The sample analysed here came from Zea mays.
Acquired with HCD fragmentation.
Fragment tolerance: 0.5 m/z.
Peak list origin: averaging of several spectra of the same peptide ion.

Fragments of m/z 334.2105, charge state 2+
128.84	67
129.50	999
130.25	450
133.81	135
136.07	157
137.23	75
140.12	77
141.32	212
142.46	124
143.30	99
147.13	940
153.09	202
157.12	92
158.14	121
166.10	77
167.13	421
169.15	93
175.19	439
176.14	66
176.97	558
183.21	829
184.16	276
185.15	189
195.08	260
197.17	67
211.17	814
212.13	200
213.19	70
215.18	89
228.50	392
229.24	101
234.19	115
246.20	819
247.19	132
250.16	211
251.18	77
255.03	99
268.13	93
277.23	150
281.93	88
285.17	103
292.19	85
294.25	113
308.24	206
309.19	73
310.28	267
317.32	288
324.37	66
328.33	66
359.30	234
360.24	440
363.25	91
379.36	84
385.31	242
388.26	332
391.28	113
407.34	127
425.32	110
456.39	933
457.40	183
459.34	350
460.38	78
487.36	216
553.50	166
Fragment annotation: 147.13 y(1)+ | 246.20 y(2)+ | 456.39 y(4)+ | 553.50 y(5)+ | 457.40 y(4)+ isotope
Matches:
1. GGPLPVK | moderate